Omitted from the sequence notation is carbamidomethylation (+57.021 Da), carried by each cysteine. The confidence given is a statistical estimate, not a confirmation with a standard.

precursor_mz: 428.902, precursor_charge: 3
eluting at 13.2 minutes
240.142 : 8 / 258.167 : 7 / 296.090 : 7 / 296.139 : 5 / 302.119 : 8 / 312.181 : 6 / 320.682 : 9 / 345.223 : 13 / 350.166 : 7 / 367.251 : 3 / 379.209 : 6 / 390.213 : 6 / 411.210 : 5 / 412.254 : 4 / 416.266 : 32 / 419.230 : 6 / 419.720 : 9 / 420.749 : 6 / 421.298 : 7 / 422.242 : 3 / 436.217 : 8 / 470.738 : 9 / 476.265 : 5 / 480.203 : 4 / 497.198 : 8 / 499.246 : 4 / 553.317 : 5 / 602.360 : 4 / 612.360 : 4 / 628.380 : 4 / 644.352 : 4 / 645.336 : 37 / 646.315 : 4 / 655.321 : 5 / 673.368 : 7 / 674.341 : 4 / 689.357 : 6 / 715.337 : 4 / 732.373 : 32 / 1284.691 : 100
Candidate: RLPYDSHAAVR
Chance of being right: 99%
Monoisotopic mass: 1283.6735 Da
Explained intensity: 63%
Backbone bonds with an ion: 5 of 10
Neutral mass: 1283.684 Da
Order taken from the database: R1-P3, Y4-D5, A9-R11
Interpreted peaks: 345.223 y3 +AVR; 416.266 y4 +A; 553.317 y5 +H; 320.682 y6²⁺ +S; 367.251 b3 +RLP; 645.336 b5 +YD; 732.373 b6 +S; 470.738 b8²⁺ +HA; 499.246 y9-H2O²⁺; 715.337 b6-NH3; 1284.691 prec; 296.139 internal SHA; 379.209 internal HAAV

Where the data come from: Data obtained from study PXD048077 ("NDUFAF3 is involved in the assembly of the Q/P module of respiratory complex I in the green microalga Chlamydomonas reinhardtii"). Sample organism: Chlamydomonas reinhardtii. The sample: material: purified mitochondria; extract: immunoprecipitation eluate. Proteins were proteolysed with trypsin. Run on Q Exactive.